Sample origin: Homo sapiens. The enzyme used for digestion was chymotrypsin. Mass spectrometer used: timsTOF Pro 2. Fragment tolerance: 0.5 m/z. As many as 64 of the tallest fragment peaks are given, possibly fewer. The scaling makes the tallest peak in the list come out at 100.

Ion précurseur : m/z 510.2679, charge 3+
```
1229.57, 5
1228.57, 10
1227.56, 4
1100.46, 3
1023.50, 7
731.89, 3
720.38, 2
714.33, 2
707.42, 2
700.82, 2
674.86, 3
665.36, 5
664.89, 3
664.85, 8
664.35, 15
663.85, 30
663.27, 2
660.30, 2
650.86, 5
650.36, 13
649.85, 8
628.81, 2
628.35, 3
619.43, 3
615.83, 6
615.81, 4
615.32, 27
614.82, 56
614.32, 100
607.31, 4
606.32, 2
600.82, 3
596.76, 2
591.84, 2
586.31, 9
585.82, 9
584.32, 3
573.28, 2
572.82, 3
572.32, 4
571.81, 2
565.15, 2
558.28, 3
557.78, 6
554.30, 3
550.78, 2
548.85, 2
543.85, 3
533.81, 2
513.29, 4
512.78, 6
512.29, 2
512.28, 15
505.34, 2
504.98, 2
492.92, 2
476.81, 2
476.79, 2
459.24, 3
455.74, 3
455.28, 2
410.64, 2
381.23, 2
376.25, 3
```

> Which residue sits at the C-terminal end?
That is alanine (A).

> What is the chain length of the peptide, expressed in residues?
Residues: 13.

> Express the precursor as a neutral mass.
1527.782 Da, calculated as (m/z − 1.00728) × 3.

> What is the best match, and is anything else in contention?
{"ILHRVC[+57.0215]EDFGVIA": 0.99}

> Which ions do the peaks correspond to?
b_5 at 619.43; b_8 at 1023.50; b_8 2+ at 512.28; b_9 2+ at 585.82; b_10 at 1227.56; b_10 2+ at 614.32; b_11 2+ at 663.85; b_12 2+ at 720.38

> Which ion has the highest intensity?
Peak m/z 614.32 -> b_10 2+: the first 10 residues (ILHRVCEDFG), charge 2+.

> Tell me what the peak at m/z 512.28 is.
Ion b_8 2+ is the peak at m/z 512.28: the first 8 residues (ILHRVCED), charge 2+.